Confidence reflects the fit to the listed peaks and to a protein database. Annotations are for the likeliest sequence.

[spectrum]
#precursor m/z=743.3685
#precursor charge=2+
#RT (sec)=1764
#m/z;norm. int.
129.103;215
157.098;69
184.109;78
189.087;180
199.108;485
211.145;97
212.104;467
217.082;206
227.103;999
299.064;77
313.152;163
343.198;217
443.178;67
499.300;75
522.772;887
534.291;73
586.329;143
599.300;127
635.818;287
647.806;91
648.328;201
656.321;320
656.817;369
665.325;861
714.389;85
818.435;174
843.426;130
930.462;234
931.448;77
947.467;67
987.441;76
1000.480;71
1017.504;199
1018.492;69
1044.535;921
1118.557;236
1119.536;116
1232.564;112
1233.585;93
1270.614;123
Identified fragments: 343.198 -> y3, 499.300 -> y4, 586.329 -> y5, 714.389 -> y6, 843.426 -> y7, 930.462 -> y8, 1017.504 -> y9, 1118.557 -> y10, 1232.564 -> y11, 665.325 -> y12²⁺, 157.098 -> b2, 987.441 -> b10, 1000.480 -> y9-NH3, 656.321 -> y12-H2O²⁺, 656.817 -> y12-NH3²⁺, 129.103 -> a2, 313.152 -> internal PNT
Proposed peptide: GVPNTSSEQSRPIN (99%)
Formula: C60H100N20O24; Monoisotopic mass: 1484.7219 Da; Mass error: +0.3 ppm; Matched intensity: 37%; Source protein: BAT2 N-terminal domain-containing protein (AXG93_1487s1160, A0A176WN51); Protein positions: 1593-1606; Taxon: Marchantia polymorpha; Measured neutral mass: 1484.722 Da; Peptide ends: one end was not made by the enzyme; Residues whose order the peaks leave open: G1-V2, P12-N14

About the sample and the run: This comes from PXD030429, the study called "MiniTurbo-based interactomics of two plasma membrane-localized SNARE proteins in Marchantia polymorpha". Origin (species): Marchantia polymorpha. The study sets up miniTurbo-based proximity biotin labelling in the liverwort Marchantia polymorpha, using the plasma membrane SNARE proteins MpSYP12A and MpSYP13B as baits. Streptavidin pulldowns are compared with a Myc co-immunoprecipitation approach to identify candidate interactors of each SNARE. The peptides come from proteins digested with trypsin. The spectra come from Q Exactive, and fragmentation was by HCD.